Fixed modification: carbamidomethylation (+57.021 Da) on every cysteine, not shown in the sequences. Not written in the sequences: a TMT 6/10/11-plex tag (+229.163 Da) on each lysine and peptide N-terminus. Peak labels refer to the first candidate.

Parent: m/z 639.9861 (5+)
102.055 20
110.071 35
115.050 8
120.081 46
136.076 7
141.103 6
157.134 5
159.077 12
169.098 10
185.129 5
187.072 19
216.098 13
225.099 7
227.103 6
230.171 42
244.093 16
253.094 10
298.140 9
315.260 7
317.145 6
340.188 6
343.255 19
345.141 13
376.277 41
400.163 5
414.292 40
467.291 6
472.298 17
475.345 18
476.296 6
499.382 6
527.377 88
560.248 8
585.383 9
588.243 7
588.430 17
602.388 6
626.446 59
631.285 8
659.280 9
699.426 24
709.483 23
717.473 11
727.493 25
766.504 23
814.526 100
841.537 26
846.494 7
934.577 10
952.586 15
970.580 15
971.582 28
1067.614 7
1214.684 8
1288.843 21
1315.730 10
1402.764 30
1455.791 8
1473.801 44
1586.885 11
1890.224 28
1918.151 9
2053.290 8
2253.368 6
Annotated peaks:
- imm(F), 120.081
- tag ion, 230.171
- y1, 376.277
- y10, 1890.224
- b4, 699.426
- int PPKIT, 766.504
- y7, 1288.843
- imm(E), 102.055
- b1, 343.255
- b2, 472.298
- int PAE, 298.140
- b3, 585.383
- y11, 2053.290
- imm(Y), 136.076
- b5, 846.494
- a1, 315.260
- y13, 2253.368
- int PFK, 602.388
Top candidate: IEINFPAEYPFKPPKITFK [near certain, 99%]
Modifications: only the fixed ones; Elemental formula: C145[13C]16H247N27[15N]4O35; Calculated mass: 3194.8919 Da; Mass error: +0.7 ppm; From protein: Ubiquitin-conjugating enzyme E2 L3 (UBE2L3, P68036); Protein positions: 53-71; Stretches of unproven order: A7-E8, P10-K12, P13-F18

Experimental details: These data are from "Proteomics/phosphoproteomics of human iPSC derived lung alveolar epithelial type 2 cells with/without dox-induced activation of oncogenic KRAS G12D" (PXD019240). Organism(s): Homo sapiens. The sample: strain: iPSC line with NKX2-1 GFP and SFTPC tdTomato reporters; material: iPSC-derived alveolar epithelial type 2 cells; genotype: doxycycline-inducible KRAS G12D in AAVS1; extract: whole proteome; tmt mix: doxycycline vs vehicle. Digested with trypsin. Run on Q Exactive HF-X. These are deconvoluted peaks, so an ion of higher charge, the precursor included, can appear at its 1+ m/z.